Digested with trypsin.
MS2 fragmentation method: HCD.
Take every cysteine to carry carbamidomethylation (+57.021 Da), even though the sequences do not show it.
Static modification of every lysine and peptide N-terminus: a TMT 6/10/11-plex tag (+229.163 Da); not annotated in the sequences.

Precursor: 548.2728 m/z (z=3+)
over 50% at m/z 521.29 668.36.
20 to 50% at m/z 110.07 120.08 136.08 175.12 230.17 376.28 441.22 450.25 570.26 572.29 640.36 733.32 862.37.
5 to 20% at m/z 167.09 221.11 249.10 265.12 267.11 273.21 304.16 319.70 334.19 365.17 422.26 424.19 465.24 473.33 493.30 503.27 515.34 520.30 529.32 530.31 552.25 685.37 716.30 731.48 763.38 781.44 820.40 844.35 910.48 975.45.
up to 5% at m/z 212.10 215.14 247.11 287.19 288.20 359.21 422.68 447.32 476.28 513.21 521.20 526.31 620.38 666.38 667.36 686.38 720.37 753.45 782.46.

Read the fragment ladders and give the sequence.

With a charge of 3+, the precursor at m/z 548.2728 amounts to 1641.797 Da as a neutral molecule.

From a start of water plus a proton (19.018), the y ions read from the C-terminal end:
y1 175.12: +156.10 = R
y2 304.16: +129.04 = E
y3 441.22: +137.06 = H
y4 570.26: +129.04 = E
y5 733.32: +163.06 = Y
y6 862.37: +129.05 = E
y7 975.45: +113.08 = L/I
What remains between the final y ion and the whole peptide (MH+)? 667.35 = a stretch of undetermined residues

b series read N-terminus first; origin at a proton (1.007):
b1 287.19: +286.18 = G with the terminal +229.16
b2 450.25: +163.06 = Y
b3 521.29: +71.04 = A
b4 668.36: +147.07 = F
b5 781.44: +113.08 = L/I
b6 910.48: +129.04 = E

This spectrum was matched to GYAFIEYEHER, which has a computed mass of 1641.799 Da. Note that the steps do not separate L from I.

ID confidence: very strong, 99%
Ions assigned: 110.07 Imm-H; 120.08 Imm-F; 136.08 Imm-Y; 175.12 y1; 221.11 y3^2; 230.17 tag ion; 249.10 int. EH-H2O; 267.11 int. EH; 287.19 b1; 304.16 y2; 422.26 a2; 422.68 y6-H2O^2; 424.19 y3-NH3; 441.22 y3; 450.25 b2; 493.30 a3; 521.29 b3; 552.25 y4-H2O; 570.26 y4; 640.36 a4; 668.36 b4; 716.30 y5-NH3; 733.32 y5; 753.45 a5; 781.44 b5; 844.35 y6-H2O; 862.37 y6; 910.48 b6; 975.45 y7